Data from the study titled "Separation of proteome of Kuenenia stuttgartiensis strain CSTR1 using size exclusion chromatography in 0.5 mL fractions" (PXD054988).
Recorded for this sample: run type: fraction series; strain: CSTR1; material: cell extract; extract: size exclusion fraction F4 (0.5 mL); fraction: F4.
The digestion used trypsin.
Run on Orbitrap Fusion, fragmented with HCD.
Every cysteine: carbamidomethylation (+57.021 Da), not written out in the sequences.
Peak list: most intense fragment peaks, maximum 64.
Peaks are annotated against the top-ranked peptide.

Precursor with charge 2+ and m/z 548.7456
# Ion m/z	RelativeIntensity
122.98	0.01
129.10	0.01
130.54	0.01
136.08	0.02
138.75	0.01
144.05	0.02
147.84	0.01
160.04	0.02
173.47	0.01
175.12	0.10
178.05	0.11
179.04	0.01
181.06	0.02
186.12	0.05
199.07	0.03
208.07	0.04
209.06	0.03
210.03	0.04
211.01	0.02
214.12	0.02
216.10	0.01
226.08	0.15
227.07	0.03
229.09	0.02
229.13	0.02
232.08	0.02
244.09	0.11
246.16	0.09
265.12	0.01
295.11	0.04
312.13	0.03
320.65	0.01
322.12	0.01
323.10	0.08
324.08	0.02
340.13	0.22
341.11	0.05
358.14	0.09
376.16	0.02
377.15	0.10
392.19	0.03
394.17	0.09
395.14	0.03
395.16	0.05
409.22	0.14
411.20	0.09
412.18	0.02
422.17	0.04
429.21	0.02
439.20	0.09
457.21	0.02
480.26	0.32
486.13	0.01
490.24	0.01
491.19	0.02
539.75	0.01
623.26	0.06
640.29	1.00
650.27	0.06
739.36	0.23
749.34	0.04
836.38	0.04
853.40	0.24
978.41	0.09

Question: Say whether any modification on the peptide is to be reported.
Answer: The answer is no.

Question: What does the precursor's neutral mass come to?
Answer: From (m/z − 1.00728) × 2 we get 1095.477 Da.

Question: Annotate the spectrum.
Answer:
y_1 +R	175.12
y_2 +A	246.16
y_3 +Y	409.22
y_4 +A	480.26
y_5 +C	640.29
y_5(2+)	320.65
y_6 +V	739.36
y_7 +N	853.40
b_2 +EN	244.09
b_3 +N	358.14
b_4 +V	457.21
y_2-NH3	229.13
y_3-NH3	392.19
y_5-NH3	623.26
y_5-NH3(2+)	312.13
y_7-NH3	836.38
b_2-H2O	226.08
b_2-NH3	227.07
b_3-H2O	340.13
b_3-NH3	341.11
b_4-H2O	439.20
a_2	216.10
a_4	429.21
int NV-CO	186.12
int NV	214.12
int NN	229.09
int CA	232.08
int CAY	395.14
Imm-Y	136.08

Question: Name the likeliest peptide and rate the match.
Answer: ENNVCAYAR - 0.99

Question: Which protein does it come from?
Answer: Malto-oligosyltrehalose synthase (treY, Q1Q1C4, Kuenenia stuttgartiensis), residues 906 to 914.

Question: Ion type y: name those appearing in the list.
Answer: y1, y2, y3, y4, y5, y6 and y7.

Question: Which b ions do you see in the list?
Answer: b2, b3 and b4.